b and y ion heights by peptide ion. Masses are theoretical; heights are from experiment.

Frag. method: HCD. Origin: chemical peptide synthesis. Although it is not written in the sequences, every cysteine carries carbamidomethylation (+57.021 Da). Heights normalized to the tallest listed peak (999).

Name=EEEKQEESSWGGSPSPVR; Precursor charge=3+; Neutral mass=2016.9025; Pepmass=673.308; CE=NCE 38
175.119=171 [y1],
186.124=18 [y3(2+)],
259.092=72 [b2],
274.187=15 [y2],
278.166=98 [y5(2+)],
321.682=6 [y6(2+)],
371.240=199 [y3],
388.135=30 [b3],
458.272=135 [y4],
516.230=22 [b4],
555.325=662 [y5],
642.357=123 [y6],
644.289=52 [b5],
699.378=365 [y7],
756.400=999 [y8],
773.331=29 [b6],
824.342=13 [b15(2+)],
902.374=22 [b7],
942.479=135 [y9],
989.406=12 [b8],
1029.511=36 [y10],
1076.438=21 [b9],
1116.543=27 [y11]

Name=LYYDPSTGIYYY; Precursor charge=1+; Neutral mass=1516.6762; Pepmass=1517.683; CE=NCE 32
182.081=28 [y1],
277.155=994 [b2],
345.145=279 [y2],
440.218=165 [b3],
508.208=100 [y3],
555.245=518 [b4],
652.298=106 [b5],
739.330=121 [b6],
840.377=145 [b7],
897.399=999 [b8],
963.446=355 [y8],
1010.483=435 [b9],
1173.546=121 [b10]

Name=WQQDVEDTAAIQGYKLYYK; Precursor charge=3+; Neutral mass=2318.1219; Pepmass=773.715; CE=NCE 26
147.113=74 [y1],
310.176=130 [y2],
315.145=556 [b2],
443.204=72 [b3],
467.755=22 [y7(2+)],
473.239=66 [y3],
531.785=75 [y8(2+)],
558.231=48 [b4],
586.324=70 [y4],
588.327=64 [y9(2+)],
623.845=57 [y10(2+)],
657.299=38 [b5],
659.364=26 [y11(2+)],
709.888=98 [y12(2+)],
714.419=49 [y5],
767.401=145 [y13(2+)],
786.342=13 [b6],
831.922=406 [y14(2+)],
877.482=30 [y6],
881.457=213 [y15(2+)],
901.369=23 [b7],
923.952=14 [b16(2+)],
934.503=214 [y7],
938.970=424 [y16(2+)],
1002.999=999 [y17(2+)],
1062.562=194 [y8],
1067.029=116 [y18(2+)],
1087.016=16 [b18(2+)],
1144.491=35 [b10],
1175.646=114 [y9],
1246.683=100 [y10],
1317.720=34 [y11],
1418.768=39 [y12],
1533.795=25 [y13],
1662.837=21 [y14]

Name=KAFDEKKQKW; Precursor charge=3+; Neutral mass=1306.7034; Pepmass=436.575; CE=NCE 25
200.139=20 [b2],
205.097=139 [y1],
295.176=44 [y4(2+)],
333.192=39 [y2],
347.208=11 [b3],
359.224=290 [y5(2+)],
360.190=4 [b6(2+)],
423.745=663 [y6(2+)],
461.251=43 [y3],
462.235=330 [b4],
481.259=44 [y7(2+)],
488.267=143 [b8(2+)],
552.314=247 [b9(2+)],
554.793=372 [y8(2+)],
589.346=107 [y4],
590.311=999 [y9(2+)],
717.441=14 [y5],
719.372=34 [b6],
846.483=6 [y6],
847.467=17 [b7],
961.510=13 [y7],
975.526=23 [b8]

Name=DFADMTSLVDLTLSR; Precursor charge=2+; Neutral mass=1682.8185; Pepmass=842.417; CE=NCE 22
263.103=420 [b2],
375.235=196 [y3],
449.167=406 [b4],
476.283=233 [y4],
681.255=218 [b6],
704.394=831 [y6],
711.369=214 [y13(2+)],
803.462=999 [y7],
881.371=269 [b8],
916.546=685 [y8],
980.439=197 [b9],
1003.578=815 [y9],
1104.626=830 [y10],
1235.666=324 [y11],
1350.693=277 [y12],
1422.682=181 [b13]

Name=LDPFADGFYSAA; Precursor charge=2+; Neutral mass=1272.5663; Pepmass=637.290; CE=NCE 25
161.092=836 [y2],
229.118=693 [b2],
248.124=493 [y3],
411.187=521 [y4],
473.239=275 [b4],
544.277=677 [b5],
615.277=205 [y6],
659.304=409 [b6],
716.325=104 [b7],
730.304=91 [y7],
863.393=999 [b8],
1026.457=499 [b9],
1045.463=261 [y10],
1113.489=328 [b10]

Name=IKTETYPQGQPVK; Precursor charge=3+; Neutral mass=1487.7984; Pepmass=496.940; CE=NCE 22
147.113=28 [y1],
242.186=28 [b2],
246.181=2 [y2],
264.661=2 [y5(2+)],
287.166=5 [b5(2+)],
343.234=50 [y3],
368.697=146 [b6(2+)],
377.216=999 [y7(2+)],
417.224=17 [b7(2+)],
458.748=38 [y8(2+)],
471.293=5 [y4],
472.277=9 [b4],
481.253=34 [b8(2+)],
509.272=5 [y9(2+)],
509.764=9 [b9(2+)],
528.314=196 [y5],
573.324=91 [b5],
573.793=13 [y10(2+)],
622.320=2 [b11(2+)],
624.317=28 [y11(2+)],
656.373=95 [y6],
671.854=8 [b12(2+)],
688.364=35 [y12(2+)],
736.388=321 [b6],
753.425=401 [y7],
833.440=10 [b7],
916.489=4 [y8],
961.499=4 [b8],
1017.536=5 [y9],
1018.520=5 [b9],
1146.579=2 [y10]